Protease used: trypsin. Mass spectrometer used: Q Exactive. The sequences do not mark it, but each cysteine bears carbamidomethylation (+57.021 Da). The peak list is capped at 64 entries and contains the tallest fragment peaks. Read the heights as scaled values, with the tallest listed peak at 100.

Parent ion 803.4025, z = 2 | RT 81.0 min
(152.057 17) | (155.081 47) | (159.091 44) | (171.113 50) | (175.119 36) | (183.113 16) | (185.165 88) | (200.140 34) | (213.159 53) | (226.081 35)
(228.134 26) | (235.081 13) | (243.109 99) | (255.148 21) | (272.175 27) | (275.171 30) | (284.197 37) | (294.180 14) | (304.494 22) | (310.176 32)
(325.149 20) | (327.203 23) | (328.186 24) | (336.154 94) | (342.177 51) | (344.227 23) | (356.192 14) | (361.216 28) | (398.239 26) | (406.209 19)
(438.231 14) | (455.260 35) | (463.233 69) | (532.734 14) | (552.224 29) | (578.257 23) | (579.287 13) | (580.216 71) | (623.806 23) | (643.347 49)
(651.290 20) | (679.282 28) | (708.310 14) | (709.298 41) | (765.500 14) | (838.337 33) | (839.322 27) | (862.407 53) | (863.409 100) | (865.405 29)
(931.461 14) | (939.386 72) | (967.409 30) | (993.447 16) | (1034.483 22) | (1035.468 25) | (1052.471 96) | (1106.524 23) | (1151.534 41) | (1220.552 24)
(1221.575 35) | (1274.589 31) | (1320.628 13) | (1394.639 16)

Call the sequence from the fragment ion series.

Precursor record: m/z 803.4025 | charge 2+ | neutral mass 1604.790 Da.

The y ladder begins at 19.018 (water plus a proton) and is read from the C-terminus:
y(n) 275.171: +256.153 = perhaps K + Q (order unknown)
y(n) 406.209: +131.038 = M
y(n) 463.233: +57.024 = G
y(n) 578.257: +115.024 = D
y(n) 709.298: +131.041 = M
y(n) 838.337: +129.039 = E
y(n) 939.386: +101.049 = T
y(n) 1052.471: +113.085 = L/I
y(n) 1151.534: +99.063 = V
Gap from the last y ion to MH+: 454.26 = a gap of unknown composition

b ions: N-terminus first, starting mass one proton (1.007):
b2 213.159: +212.152 = perhaps L/I + V (order unknown)
b3 327.203: +114.044 = N
b4 455.260: +128.057 = Q

So far the sequence reads [gap 212.152]NQVLTEMDGM[gap 256.153], with masses in place of the unread parts. L = Leu or Ile.

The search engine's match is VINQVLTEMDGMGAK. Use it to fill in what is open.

Gap 212.152 -> VI (212.152)
Gap 256.153 -> GAK (256.154)
The whole peptide comes to 1604.790 Da, against 1604.790 measured.

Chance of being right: 99%
Explained peaks: y10 1052.47; a2 185.17; y9 939.39; y5 463.23; b2 213.16; int NQV 342.18; y7 709.30; y11 1151.53; b4 455.26; y2-H2O 200.14; y8 838.34; b3-NH3 310.18; y3 275.17; b3 327.20; y6 578.26; y4 406.21; b4-NH3 438.23; int INQ 356.19